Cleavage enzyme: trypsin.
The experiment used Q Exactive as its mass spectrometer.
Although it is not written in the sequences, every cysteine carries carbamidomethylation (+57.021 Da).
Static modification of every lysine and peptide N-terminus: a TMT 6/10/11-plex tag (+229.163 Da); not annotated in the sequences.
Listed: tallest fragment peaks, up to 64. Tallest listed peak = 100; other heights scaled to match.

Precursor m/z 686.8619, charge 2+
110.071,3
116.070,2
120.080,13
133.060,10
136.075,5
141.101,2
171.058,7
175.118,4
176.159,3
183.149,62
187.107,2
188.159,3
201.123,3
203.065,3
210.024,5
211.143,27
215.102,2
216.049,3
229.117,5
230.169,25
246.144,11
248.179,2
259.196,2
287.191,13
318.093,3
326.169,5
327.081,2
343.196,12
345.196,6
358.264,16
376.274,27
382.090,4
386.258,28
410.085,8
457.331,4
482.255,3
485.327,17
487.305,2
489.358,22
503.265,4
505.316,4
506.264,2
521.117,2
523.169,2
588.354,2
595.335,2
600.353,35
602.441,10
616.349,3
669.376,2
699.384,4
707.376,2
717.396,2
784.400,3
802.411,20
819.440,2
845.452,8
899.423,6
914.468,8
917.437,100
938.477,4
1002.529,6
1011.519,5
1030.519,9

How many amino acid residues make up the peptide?
The peptide is 11 residues long.

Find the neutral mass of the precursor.
1371.709 Da, obtained as 2 × (m/z − 1.00728).

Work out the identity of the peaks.
133.06 y1 +N, 246.14 y2 +L, 343.20 y3 +P, 287.19 b1 +G, 386.26 b2 +V, 485.33 b3 +V, 600.35 b4 +D, 802.41 b6 +SD, 917.44 b7 +D, 1030.52 b8 +L, 229.12 y2-17, 326.17 y3-17, 669.38 b5-18, 784.40 b6-18, 899.42 b7-18, 259.20 a1, 358.26 a2, 457.33 a3, 1002.53 a8, 183.15 internal-LP-28, 187.11 internal-VD-28, 203.07 internal-DS, 211.14 internal-LP, 215.10 internal-VD, 318.09 internal-DSD, 230.17 whole tag

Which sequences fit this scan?
GVVDSDDLPLN
Certainty: secure, 99%
Close rivals: none close

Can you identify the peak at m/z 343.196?
Peak at m/z 343.196, assigned y3: the last 3 residues (PLN), charge 1+.

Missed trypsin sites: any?
Missed sites: 0.